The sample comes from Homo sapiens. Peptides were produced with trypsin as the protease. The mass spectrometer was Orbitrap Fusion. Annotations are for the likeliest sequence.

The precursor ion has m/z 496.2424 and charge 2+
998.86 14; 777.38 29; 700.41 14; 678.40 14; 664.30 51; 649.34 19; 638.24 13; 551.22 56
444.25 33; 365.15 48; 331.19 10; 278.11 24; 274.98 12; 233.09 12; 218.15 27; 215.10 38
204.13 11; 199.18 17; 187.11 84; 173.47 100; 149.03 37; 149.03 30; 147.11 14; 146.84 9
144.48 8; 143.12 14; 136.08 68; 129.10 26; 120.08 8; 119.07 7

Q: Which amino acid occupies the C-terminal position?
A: K (lysine).

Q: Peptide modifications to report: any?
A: Yes. To report: carboxymethylation on C7.

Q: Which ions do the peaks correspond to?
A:
ion	m/z
y1+	147.11
y2+	204.13
y3+	365.15
y5+	551.22
y6+	664.30
y7+	777.38
b2+	215.10
y1-H2O+	129.10
a2+	187.11

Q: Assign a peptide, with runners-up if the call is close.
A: DVIIADC(+58.01)GK (very strong)